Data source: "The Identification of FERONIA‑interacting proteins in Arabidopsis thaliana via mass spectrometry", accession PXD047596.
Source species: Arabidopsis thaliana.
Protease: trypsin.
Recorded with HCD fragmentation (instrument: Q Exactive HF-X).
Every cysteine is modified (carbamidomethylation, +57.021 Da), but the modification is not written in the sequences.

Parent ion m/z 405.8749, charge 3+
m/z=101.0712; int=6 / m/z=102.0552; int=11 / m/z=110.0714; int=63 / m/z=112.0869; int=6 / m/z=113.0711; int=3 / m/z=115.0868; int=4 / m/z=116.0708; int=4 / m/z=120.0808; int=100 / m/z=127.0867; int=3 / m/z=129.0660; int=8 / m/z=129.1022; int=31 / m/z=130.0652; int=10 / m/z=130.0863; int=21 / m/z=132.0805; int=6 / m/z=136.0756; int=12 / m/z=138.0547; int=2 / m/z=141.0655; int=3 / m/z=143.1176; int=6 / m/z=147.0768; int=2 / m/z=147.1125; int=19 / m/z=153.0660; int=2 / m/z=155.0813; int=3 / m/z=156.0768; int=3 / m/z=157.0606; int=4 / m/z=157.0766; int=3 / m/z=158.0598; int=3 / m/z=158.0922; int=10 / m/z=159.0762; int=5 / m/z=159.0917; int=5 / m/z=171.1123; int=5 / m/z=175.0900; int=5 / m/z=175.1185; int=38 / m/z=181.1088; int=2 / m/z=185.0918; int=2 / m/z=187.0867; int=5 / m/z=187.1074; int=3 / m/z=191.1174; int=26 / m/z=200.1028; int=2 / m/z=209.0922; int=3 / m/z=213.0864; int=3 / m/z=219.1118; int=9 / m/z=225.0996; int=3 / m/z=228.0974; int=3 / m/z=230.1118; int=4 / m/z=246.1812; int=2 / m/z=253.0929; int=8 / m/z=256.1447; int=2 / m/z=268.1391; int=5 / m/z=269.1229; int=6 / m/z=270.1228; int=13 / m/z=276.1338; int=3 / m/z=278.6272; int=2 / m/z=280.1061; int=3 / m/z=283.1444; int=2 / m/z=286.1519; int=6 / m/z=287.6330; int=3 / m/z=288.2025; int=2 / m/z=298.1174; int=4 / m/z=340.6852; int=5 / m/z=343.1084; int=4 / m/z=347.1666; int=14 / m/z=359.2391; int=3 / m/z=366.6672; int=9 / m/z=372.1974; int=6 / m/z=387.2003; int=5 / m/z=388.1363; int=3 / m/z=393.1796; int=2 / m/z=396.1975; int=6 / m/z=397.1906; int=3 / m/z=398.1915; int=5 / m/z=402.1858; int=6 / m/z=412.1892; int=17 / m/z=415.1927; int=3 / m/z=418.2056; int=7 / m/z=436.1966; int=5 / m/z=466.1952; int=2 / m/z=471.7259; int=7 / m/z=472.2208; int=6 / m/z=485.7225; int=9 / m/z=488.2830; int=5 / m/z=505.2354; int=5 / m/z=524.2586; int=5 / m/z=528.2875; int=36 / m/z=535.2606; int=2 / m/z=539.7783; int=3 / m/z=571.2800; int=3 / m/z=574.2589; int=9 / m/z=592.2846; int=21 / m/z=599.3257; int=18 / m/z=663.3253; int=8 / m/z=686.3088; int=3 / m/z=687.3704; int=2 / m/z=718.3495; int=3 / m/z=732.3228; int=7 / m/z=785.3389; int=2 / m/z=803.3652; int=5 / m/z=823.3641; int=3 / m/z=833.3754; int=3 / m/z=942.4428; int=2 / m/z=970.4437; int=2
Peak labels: 147.1125 is y1, 246.1812 is y2, 539.7783 is y9(2+), 253.0929 is b2, 283.1444 is b5(2+), 823.3641 is b7, 412.1892 is b7(2+), 970.4437 is b8, 485.7225 is b8(2+), 535.2606 is b9(2+), 129.1022 is y1-H2O, 130.0863 is y1-NH3, 225.0996 is a2, 942.4428 is a8, 415.1927 is int. REE, 102.0552 is imm E, 110.0714 is imm H, 112.0869 is imm R-NH3, 120.0808 is imm F
Likeliest peptide: HDVGREEFVK [0.99]
Modifications: none | Share of listed intensity explained: 38% | Bond coverage: 6 of 9 | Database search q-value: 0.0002